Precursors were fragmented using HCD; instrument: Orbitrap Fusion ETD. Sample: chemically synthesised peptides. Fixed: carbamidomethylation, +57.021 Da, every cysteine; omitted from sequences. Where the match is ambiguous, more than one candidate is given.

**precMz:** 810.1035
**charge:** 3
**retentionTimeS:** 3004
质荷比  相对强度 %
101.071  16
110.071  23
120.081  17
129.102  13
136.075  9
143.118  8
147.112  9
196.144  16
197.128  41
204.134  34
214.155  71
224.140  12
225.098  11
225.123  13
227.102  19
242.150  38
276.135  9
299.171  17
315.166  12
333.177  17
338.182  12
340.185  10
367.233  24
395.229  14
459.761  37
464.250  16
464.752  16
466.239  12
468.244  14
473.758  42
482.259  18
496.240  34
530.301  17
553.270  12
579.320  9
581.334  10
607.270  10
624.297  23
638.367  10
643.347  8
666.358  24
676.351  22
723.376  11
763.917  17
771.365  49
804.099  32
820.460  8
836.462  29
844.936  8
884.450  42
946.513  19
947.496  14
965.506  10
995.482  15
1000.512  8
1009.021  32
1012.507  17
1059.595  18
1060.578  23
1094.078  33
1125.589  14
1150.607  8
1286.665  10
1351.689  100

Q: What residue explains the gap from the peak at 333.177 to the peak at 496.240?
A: Here the gap is 163.063, a match for tyrosine (Y) with its residue mass of 163.063.

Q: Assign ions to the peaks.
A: y11 (1351.689) | a2 (214.155) | y6 (771.365) | y7 (884.450) | b9-H2O++ (473.758) | b2 (242.150) | y2 (204.134) | y4 (496.240) | y19++ (1094.078) | y17++ (1009.021) | p-H2O+++ (804.099) | y5 (624.297) | Imm-H (110.071) | b10-NH3 (1060.578) | y11++ (676.351) | internal PE (227.102) | b9-H2O (946.513) | b5-NH3 (482.259) | b10-H2O (1059.595) | b14-H2O++ (763.917) | y8 (1012.507) | Imm-F (120.081) | b3 (299.171) | y3 (333.177) | b10-H2O++ (530.301) | a1 (101.071) | y8-NH3 (995.482) | y9 (1125.589) | b4-NH3 (395.229) | internal PELQ (468.244) | b9-NH3 (947.496) | b2-NH3 (225.123) | y1-H2O (129.102) | internal LQSH (466.239) | y3-H2O (315.166) | b2-H2O (224.140) | internal SHL (338.182) | internal SH (225.098) | y5-NH3 (607.270) | y16++ (965.506) | b12-NH3 (1286.665) | internal LPE (340.185) | internal PELQL (581.334) | b11-NH3++ (579.320) | Imm-Y (136.075) | internal FQ (276.135) | y1 (147.112) | y20++ (1150.607) | y14++ (844.936) | b15-H2O++ (820.460) | y17-NH3++ (1000.512) | b12-H2O++ (643.347)

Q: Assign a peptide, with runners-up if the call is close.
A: QLGLSLQSHLPELQLFQYEGK
How sure: 99%
Alternatives: none close

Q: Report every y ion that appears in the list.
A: y1, y2, y3, y4, y5, y6, y7, y8, y9, y11, y14, y16, y17, y19 and y20.